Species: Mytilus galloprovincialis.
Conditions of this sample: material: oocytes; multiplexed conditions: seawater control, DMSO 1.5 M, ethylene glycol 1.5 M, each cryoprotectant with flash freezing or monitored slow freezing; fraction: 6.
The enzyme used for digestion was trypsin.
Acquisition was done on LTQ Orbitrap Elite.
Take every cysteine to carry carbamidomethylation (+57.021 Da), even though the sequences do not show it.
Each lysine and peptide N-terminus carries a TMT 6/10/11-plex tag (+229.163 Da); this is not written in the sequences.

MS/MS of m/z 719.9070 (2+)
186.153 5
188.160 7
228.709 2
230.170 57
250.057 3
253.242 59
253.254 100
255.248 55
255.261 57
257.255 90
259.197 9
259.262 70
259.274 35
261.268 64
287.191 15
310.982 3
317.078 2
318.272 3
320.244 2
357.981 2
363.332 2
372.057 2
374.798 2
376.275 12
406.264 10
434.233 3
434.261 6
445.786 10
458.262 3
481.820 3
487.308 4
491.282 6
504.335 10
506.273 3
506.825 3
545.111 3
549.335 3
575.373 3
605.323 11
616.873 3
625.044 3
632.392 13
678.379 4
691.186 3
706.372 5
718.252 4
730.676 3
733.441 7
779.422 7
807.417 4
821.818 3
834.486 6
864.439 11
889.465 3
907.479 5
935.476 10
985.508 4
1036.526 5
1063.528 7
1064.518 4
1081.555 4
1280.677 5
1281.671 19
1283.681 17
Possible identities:
- GFGNTTGAQK - 0.99
PTMs: only the fixed ones
Formula: C57[13C]8H105N15[15N]2O19
Precursor mass error: +0.9 ppm
Backbone bonds with an ion: 9 of 9
Labelled peaks: intact tag at 230.170 | a1 at 259.197 | b1 at 287.191 | y1 at 376.275 | a2 at 406.264 | b2 at 434.261 | y2-NH3 at 487.308 | b3 at 491.282 | y2 at 504.335 | y3 at 575.373 | b4 at 605.323 | y4 at 632.392 | a5 at 678.379 | b5 at 706.372 | y5 at 733.441 | a6 at 779.422 | b6 at 807.417 | y6 at 834.486 | b7 at 864.439 | a8 at 907.479 | b8 at 935.476 | b9 at 1063.528